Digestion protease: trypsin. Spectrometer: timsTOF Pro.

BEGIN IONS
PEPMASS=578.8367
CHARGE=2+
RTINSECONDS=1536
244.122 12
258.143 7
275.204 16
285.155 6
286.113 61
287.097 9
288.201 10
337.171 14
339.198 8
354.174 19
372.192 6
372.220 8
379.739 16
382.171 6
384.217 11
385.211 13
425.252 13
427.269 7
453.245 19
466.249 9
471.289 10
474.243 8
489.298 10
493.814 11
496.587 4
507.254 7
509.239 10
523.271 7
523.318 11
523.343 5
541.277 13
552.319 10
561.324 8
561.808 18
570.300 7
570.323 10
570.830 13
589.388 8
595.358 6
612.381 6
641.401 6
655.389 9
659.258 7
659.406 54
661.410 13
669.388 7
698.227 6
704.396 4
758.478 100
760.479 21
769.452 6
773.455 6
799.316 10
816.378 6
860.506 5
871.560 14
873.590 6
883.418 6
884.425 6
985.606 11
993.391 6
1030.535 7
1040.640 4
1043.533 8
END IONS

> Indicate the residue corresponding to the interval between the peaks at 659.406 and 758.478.
Here the gap is 99.072, a match for valine (V) with its residue mass of 99.068.

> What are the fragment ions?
[(275.204, "y2 +KK"), (489.298, "y4 +VD"), (659.406, "y6 +AV"), (758.478, "y7 +V"), (379.739, "y7²⁺"), (871.560, "y8 +I"), (985.606, "y9 +N"), (286.113, "b3 +NGN"), (372.220, "y3-H2O"), (471.289, "y4-H2O"), (641.401, "y6-H2O"), (427.269, "y8-H2O²⁺"), (382.171, "b4-NH3"), (570.323, "precursor-NH3²⁺"), (285.155, "internal GNI"), (570.830, "precursor-NH3²⁺ 13C")]

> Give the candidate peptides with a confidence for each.
NGNIVAVVDKK
Assignment confidence: 0.99

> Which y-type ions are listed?
y2, y4, y6, y7, y8 and y9.

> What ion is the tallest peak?
Identity of m/z 758.478: y7 - the last 7 residues (VAVVDKK), charge 1+.